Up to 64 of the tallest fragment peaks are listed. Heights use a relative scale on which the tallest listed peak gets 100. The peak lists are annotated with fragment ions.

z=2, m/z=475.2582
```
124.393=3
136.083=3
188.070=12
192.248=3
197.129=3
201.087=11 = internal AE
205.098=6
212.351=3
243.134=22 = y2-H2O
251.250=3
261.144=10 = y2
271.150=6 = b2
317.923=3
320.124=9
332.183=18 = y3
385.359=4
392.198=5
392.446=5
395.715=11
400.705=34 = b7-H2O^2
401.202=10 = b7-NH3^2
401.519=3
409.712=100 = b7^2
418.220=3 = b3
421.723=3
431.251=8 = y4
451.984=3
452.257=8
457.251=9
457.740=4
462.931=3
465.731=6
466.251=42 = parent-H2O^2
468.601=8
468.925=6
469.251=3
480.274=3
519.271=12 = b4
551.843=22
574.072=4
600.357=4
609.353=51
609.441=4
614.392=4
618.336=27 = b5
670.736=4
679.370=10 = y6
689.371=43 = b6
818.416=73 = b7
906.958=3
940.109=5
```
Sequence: NRFTVAEL - 99%
Molecular formula: C42H68N12O13 | Cleavages seen: 6 of 7 | Taxon: Homo sapiens

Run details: Taxonomy: Homo sapiens. The sample: material: peripheral blood mononuclear cells; clinical group: acute myeloid leukemia; extract: HLA-bound peptides (immunoprecipitation). There was no protease digestion in this experiment. Fragmented using CID.